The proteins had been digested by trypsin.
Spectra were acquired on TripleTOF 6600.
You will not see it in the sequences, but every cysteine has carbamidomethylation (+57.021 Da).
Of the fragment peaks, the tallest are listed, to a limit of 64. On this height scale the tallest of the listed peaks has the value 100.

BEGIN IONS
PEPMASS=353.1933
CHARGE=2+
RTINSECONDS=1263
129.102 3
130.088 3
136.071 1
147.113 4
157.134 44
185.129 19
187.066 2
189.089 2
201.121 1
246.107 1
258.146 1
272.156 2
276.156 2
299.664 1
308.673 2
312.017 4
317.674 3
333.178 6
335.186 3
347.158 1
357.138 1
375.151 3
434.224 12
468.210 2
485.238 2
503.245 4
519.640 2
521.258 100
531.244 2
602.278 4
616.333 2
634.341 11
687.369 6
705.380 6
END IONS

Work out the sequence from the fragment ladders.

Given a precursor m/z of 353.1933 and a charge of 2+, the neutral mass equals 704.372 Da.

Start at 19.018 (water plus a proton) and follow the y series from the C-terminus:
y1 147.113: +128.095 = K
y2 276.156: +129.043 = E
y3 333.178: +57.022 = G
y4 434.224: +101.046 = T
y5 521.258: +87.034 = S
y6 634.341: +113.083 = L/I
MH+ - last y ion: 71.04 = A

ALSTGEK matches; calculated mass 704.370 Da. Caveat: nothing in these steps tells L from I.

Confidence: 99%
Marked peaks: 147.11: y1 | 276.16: y2 | 333.18: y3 | 434.22: y4 | 521.26: y5 | 634.34: y6 | 317.67: y6++ | 185.13: b2 | 129.10: y1-H2O | 130.09: y1-NH3 | 258.15: y2-H2O | 503.25: y5-H2O | 616.33: y6-H2O | 157.13: a2 | 705.38: p | 189.09: internal ST | 246.11: internal STG | 375.15: internal STGE